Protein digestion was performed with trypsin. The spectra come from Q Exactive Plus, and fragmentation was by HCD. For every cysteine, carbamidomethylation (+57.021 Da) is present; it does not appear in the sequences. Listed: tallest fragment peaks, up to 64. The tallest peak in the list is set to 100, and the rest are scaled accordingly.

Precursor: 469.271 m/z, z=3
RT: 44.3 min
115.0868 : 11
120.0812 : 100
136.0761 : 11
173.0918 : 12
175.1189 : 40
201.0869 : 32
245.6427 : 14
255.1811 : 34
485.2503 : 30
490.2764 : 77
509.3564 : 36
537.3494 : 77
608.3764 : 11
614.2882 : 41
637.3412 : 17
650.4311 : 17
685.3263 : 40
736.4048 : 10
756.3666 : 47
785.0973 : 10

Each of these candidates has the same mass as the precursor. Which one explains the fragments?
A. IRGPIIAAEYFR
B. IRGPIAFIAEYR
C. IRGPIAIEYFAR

Answer: A
Matched b and y ions by option: 7 for A, 3 for B and 4 for C.

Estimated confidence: 0.99
Interpreted peaks: F immonium = 120.0812, Y immonium = 136.0761, int(AE-28) = 173.0918, y1 = 175.1189, int(AE) = 201.0869, y3 = 485.2503, a5 = 509.3564, b5 = 537.3494, y4 = 614.2882, b6 = 650.4311, y5 = 685.3263, y6 = 756.3666